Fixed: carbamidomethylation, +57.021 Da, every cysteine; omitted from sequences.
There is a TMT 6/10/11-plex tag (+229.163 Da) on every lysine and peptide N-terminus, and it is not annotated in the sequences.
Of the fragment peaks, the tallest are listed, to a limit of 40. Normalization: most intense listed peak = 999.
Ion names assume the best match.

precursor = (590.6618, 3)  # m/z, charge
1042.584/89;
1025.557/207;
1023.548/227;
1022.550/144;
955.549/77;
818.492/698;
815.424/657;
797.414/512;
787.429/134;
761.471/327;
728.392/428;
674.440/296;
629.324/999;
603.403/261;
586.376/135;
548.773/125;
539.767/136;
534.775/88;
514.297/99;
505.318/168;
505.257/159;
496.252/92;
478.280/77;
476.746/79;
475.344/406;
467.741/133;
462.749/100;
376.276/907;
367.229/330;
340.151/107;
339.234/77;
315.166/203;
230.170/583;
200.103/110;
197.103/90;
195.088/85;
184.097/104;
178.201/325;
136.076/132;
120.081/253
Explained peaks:
| m/z | ion |
|---|---|
| 120.081 | F immonium |
| 195.088 | HG internal |
| 200.103 | AQ internal |
| 230.170 | intact tag |
| 315.166 | b(3)++ |
| 339.234 | a(1)+ |
| 367.229 | b(1)+ |
| 376.276 | y(1)+ |
| 467.741 | b(6)-H2O++ |
| 475.344 | y(2)+ |
| 476.746 | b(6)++ |
| 478.280 | y(7)++ |
| 496.252 | b(7)-H2O++ |
| 505.257 | b(7)++ |
| 514.297 | b(2)+ |
| 539.767 | b(8)-H2O++ |
| 548.773 | b(8)++ |
| 586.376 | y(3)-NH3+ |
| 603.403 | y(3)+ |
| 629.324 | b(3)+ |
| 674.440 | y(4)+ |
| 728.392 | b(4)+ |
| 761.471 | y(5)+ |
| 787.429 | a(5)+ |
| 797.414 | b(5)-H2O+ |
| 815.424 | b(5)+ |
| 818.492 | y(6)+ |
| 955.549 | y(7)+ |
| 1025.557 | y(8)-NH3+ |
| 1042.584 | y(8)+ |
Likeliest peptide: HFDVSHGSAQVK - 99%
Modifications: only the fixed ones
Molecular formula: C73[13C]8H126N20[15N]2O22
Share of listed intensity explained: 85%
Cleavages seen: 11 of 11
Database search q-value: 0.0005
Precursor neutral mass: 1768.964 Da
Specificity: one end was not made by the enzyme
Order not fixed by the main ion series: none

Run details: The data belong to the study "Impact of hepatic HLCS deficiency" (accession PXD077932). Origin (species): Mus musculus. Sample details: run type: fraction series; material: liver; genotype: Hlcs floxed; time: 24 h fasted; tmt mix: eGFP-injected control and iCre-injected Hlcs liver knockout; fraction: 4. Proteolysis: trypsin. Run on Orbitrap Fusion Lumos, fragmented with HCD.